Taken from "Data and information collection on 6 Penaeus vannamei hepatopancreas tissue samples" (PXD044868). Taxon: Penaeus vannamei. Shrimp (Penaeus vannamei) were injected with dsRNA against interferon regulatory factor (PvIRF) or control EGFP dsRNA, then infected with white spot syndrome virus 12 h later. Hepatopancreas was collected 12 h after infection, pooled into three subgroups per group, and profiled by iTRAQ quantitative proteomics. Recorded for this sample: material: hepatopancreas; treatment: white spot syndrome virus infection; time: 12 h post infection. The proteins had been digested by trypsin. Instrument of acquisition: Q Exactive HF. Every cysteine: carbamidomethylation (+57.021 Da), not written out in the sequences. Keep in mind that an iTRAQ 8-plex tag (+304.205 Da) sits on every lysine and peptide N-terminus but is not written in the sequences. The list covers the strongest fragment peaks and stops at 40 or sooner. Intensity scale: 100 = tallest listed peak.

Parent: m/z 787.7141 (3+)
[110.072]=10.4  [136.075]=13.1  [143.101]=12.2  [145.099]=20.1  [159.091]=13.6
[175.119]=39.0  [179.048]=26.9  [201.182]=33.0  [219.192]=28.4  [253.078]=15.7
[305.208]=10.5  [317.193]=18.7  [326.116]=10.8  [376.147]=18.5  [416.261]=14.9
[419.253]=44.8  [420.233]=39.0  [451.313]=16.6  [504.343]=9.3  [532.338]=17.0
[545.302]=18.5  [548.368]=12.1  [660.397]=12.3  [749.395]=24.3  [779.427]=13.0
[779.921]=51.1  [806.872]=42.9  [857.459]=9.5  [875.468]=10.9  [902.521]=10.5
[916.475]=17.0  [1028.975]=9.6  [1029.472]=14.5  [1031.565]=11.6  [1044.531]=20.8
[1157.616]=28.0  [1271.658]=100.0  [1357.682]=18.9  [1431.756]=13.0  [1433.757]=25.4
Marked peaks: imm Y = 136.075; y1 = 175.119; y3 = 317.193; b4 = 749.395; y13²⁺ = 806.872
Suggested sequence: SIEDFRVEMPEEYDAAR (toss-up, 60%) or something else (toss-up, 40%)
Observed mass: 2360.120 Da
Apparently also in the isolation window: NLQEIEEQLR [z=2] - y3 = 416.261; b2 = 532.338; y4 = 545.302; b3 = 660.397; b5 = 902.521; y7 = 916.475; b6 = 1031.565; y8 = 1044.531; y9 = 1157.616